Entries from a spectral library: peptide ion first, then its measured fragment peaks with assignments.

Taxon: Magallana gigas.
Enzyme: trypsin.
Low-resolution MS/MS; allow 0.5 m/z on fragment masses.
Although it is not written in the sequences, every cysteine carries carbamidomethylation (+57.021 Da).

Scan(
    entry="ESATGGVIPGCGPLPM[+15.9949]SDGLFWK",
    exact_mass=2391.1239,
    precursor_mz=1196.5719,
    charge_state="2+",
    MZ=[455.2,456.3,473.4,485.3,566.3,568.3,584.2,585.4,602.4,650.4,679.4,697.4,698.4,715.4,716.5,839.7,840.5,852.5,864.5,895.9,896.5,974.2,1002.5,1028.5,1029.6,1030.6,1032.6,1089.0,1096.5,1097.6,1098.5,1123.4,1155.5,1160.7,1164.8,1166.5,1169.7,1178.8,1179.5,1296.7,1297.7,1306.8,1307.7,1345.8,1363.7,1364.8,1365.8,1375.8,1524.7,1574.8,1580.8,1581.8,1613.9,1614.8,1621.8,1660.9,1677.8,1678.8,1679.8,1680.5,1743.9,1790.9,1791.9,1793.2],
    int=[31,21,18,36,37,34,102,19,27,31,51,214,66,128,41,178,39,20,24,55,30,20,18,31,33,19,35,24,113,93,23,24,29,18,50,22,26,25,18,55,33,26,20,24,54,57,22,21,19,19,24,20,52,55,20,38,913,1000,329,22,37,43,58,28],
    annotation=["","","","b6-H2O","","","b7-H2O","b7-H2O 13C","b7","y5","","b8-H2O","b8-H2O 13C","b8","b8 13C","y15²⁺","","y7","","y16²⁺","","y18²⁺","","","b11","b11 13C","","","y9","y9 13C","","","","","","b13-NH3","","","","b14","b14 13C","y11","y11 13C","y12-H2O","y12","y12 13C","","b15-H2O","","","y14","y14 13C","","","","y15-NH3","y15","y15 13C","","","","y16","y16 13C",""]
)
Confidence: 99%